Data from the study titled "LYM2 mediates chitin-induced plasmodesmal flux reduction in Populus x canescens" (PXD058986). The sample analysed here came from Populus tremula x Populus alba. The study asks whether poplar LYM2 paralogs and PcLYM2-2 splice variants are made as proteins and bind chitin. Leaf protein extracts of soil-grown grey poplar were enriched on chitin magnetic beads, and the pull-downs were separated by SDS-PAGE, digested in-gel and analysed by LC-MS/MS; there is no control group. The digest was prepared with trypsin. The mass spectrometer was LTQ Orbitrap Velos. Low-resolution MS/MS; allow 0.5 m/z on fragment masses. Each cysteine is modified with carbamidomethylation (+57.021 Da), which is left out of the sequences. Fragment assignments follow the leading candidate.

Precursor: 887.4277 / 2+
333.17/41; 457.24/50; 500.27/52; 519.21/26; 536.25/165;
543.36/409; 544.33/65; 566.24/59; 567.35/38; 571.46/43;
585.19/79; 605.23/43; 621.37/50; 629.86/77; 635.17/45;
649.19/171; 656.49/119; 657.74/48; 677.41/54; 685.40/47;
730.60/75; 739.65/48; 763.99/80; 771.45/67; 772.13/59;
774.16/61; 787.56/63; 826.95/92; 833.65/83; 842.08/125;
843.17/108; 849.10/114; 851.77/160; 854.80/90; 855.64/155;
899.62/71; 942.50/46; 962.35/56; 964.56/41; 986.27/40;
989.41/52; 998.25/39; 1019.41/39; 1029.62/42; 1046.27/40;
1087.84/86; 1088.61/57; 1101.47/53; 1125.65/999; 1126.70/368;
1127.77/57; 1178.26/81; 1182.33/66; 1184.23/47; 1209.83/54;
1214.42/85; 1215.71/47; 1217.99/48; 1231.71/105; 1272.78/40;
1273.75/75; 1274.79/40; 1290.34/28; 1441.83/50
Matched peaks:
333.17	y3 +TGR
543.36	y5 +PI
656.49	y6 +L
899.62	y8 +NE
1125.65	y10 +PE
1272.78	y11 +M(ox)
787.56	y13 2+ +DW
649.19	b5
989.41	b8 +PEN
1231.71	b10 +EL
1101.47	b9-NH3
1214.42	b10-NH3
621.37	a5
544.33	y5 isotope
1126.70	y10 isotope
Candidates: {"ISDWM(ox)PENELPITGR": "99%"}
PTMs: oxidation on M5
Formula: C77H120N20O26S
Calculated mass: 1772.8403 Da
Mass error: +0.3 ppm
Intensity explained: 46%
Backbone bonds with an ion: 8 of 14
Protein: Uncharacterized protein (D5086_016272, A0ACC4BUA3)